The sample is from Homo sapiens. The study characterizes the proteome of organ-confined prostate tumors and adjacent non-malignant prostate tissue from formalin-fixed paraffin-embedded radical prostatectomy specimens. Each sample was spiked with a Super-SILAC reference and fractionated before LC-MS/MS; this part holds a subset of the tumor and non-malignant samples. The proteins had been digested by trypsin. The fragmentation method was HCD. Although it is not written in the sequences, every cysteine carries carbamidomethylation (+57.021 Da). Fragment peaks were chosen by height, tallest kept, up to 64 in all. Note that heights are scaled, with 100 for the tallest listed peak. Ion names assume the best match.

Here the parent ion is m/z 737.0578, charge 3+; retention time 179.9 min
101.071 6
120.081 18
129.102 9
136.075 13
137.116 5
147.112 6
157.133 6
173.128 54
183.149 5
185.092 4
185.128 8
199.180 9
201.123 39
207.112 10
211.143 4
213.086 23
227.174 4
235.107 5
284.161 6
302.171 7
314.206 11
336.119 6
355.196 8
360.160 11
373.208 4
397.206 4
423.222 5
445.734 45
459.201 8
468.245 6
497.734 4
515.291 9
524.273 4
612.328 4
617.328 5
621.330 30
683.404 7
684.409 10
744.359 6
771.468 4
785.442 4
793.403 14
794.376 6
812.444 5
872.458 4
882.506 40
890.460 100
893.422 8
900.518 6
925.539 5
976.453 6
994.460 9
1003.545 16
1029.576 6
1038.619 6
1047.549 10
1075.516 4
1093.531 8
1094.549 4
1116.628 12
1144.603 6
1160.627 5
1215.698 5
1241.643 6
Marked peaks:
y1+	147.112
y4+	468.245
y5++	284.161
y7+	793.403
y7++	397.206
y8+	890.460
y8++	445.734
y9+	1003.545
y10+	1116.628
y11+	1215.698
b2+	201.123
b3+	302.171
b4+	373.208
b9+	994.460
b10+	1093.531
y1-H2O+	129.102
y8-H2O+	872.458
b4-H2O+	355.196
b6-H2O+	617.328
b9-H2O+	976.453
b10-H2O+	1075.516
a2+	173.128
int. IP-CO	183.149
int. II-CO	199.180
int. AY-CO	207.112
int. IP	211.143
int. II	227.174
int. AY	235.107
int. PPEV	423.222
int. VCQA	459.201
int. PPEVT	524.273
Imm-Q	101.071
Imm-Y	136.075
Match: SITAYVCQAVIIPPEVTGYK, probability 0.99
Modified residues: only the fixed ones; Chemical formula: C101H161N23O30S; Mass error: +0.7 ppm; Matched intensity: 61%; Cleavages seen: 11 of 19; Protein's organism: Homo sapiens; Precursor neutral mass: 2208.152 Da